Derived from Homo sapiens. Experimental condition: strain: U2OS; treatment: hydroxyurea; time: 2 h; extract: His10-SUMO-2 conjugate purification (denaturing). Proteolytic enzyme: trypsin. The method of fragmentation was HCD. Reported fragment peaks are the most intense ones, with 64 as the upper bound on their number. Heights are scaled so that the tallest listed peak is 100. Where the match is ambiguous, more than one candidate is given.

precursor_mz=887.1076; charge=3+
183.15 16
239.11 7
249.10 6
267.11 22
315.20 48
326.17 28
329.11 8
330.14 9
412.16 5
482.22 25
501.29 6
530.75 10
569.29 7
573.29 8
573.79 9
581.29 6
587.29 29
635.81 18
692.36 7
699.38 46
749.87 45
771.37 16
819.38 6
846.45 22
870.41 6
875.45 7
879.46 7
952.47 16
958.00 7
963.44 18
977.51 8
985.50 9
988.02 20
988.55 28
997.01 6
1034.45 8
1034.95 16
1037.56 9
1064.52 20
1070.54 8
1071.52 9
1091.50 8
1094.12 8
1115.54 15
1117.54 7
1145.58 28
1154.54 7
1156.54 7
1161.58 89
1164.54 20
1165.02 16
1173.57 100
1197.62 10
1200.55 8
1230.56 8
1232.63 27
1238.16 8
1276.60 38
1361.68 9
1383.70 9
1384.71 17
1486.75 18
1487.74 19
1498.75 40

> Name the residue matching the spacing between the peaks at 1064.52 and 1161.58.
The match is proline (P): gap 97.06, residue mass 97.05.

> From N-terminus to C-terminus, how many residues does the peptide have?
The peptide is 22 residues long.

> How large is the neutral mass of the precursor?
In daltons, 2658.301, from (m/z − 1.00728) × 3.

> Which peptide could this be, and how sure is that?
HEYFRETPLPIDPSMFPTWPAK 99%

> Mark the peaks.
315.20 → y_3
501.29 → y_4
699.38 → y_6
846.45 → y_7
977.51 → y_8
1064.52 → y_9
1161.58 → y_10
581.29 → y_10^2
1276.60 → y_11
1486.75 → y_13
267.11 → b_2
963.44 → b_7
482.22 → b_7^2
530.75 → b_8^2
1173.57 → b_9
587.29 → b_9^2
635.81 → b_10^2
1383.70 → b_11
692.36 → b_11^2
1498.75 → b_12
749.87 → b_12^2
249.10 → b_2-H2O
412.16 → b_3-H2O
1156.54 → b_9-NH3
1071.52 → b_18-NH3^2
1164.54 → b_19-NH3^2
239.11 → a_2
1145.58 → a_9
326.17 → internal-PID
1487.74 → y_13 M+1

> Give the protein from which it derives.
Cyclin-dependent kinase 11A (CDK11A, Q9UQ88), residues 708 to 729 (shared; other genes: 1).

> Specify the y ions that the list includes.
y3, y4, y6, y7, y8, y9, y10, y11 and y13.

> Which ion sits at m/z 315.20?
m/z 315.20 corresponds to y_3, i.e. the last 3 residues (PAK), charge 1+.